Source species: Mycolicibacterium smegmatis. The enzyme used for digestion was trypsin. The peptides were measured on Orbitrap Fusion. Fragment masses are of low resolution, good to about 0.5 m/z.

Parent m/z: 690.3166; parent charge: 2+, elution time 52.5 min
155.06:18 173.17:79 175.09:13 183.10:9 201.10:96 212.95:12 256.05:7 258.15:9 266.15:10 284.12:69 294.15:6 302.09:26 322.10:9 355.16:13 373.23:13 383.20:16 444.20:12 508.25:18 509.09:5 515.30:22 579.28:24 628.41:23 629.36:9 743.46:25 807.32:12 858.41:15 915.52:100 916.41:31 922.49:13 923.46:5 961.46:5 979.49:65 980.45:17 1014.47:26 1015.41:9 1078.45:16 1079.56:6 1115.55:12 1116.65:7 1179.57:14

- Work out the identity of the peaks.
  175.09: y1+ +R
322.10: y2+ +M[+15.9949]
508.25: y3+ +W
579.28: y4+ +A
807.32: y6+ +DI
922.49: y7+ +D
979.49: y8+ +G
1078.45: y9+ +V
1179.57: y10+ +T
201.10: b2+ +AE
302.09: b3+ +T
961.46: y8-H2O+
183.10: b2-H2O+
284.12: b3-H2O+
383.20: b4-H2O+
173.17: a2+
373.23: a4+
509.09: y3+ 13C
923.46: y7+ 13C
980.45: y8+ 13C
1079.56: y9+ 13C

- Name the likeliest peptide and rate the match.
  AETVGDDIAWM[+15.9949]R
Confidence: high

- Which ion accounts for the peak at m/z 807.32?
  You are looking at y6+ at m/z 807.32, which corresponds to the last 6 residues (DIAWMR), charge 1+.

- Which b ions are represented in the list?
  b2 and b3.